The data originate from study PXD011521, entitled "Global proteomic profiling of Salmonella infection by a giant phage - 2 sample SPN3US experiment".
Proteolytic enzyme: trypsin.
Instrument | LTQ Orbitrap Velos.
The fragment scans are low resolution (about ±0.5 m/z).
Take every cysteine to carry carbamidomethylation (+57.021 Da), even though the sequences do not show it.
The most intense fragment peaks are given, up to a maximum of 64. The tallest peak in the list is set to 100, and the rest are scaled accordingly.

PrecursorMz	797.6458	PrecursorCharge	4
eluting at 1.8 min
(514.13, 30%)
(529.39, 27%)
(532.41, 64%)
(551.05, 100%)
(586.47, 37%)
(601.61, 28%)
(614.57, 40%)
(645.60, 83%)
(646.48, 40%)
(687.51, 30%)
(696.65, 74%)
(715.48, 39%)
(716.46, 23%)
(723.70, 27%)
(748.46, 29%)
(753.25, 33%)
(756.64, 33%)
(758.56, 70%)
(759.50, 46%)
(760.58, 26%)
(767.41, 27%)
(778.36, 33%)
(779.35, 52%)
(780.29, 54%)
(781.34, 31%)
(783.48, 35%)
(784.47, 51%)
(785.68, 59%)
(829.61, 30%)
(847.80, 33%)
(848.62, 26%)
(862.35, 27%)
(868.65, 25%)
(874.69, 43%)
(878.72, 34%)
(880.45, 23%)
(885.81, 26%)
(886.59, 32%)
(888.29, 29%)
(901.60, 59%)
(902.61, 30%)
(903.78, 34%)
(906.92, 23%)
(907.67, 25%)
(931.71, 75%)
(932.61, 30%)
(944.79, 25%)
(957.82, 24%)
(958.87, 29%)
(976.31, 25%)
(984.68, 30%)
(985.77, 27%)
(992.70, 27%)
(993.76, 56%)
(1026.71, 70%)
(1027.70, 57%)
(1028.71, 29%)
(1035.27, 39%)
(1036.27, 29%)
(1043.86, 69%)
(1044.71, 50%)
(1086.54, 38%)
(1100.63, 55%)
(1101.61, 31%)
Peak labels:
532.41 → y4
601.61 → y11 2+
645.60 → y5
646.48 → y5 isotope
758.56 → y6
779.35 → b14 2+
829.61 → y7
901.60 → b16 2+
944.79 → y26 3+
993.76 → b18 2+
1100.63 → y10
1101.61 → y10 isotope
Assignment: ELLTQM[Oxidation]GQLYGHVADELATPSSAILDIER selected as M+1
Certainty: uncertain
Also possible: ELLTQ[Deamidated]M[Oxidation]GQLYGHVADELATPSSAILDIER [outside chance]; ELLTQM[Oxidation]GQ[Deamidated]LYGHVADELATPSSAILDIER [outside chance]; ELLTQ[Deamidated]MGQLYGH[Oxidation]VADELATPSSAILDIER [outside chance]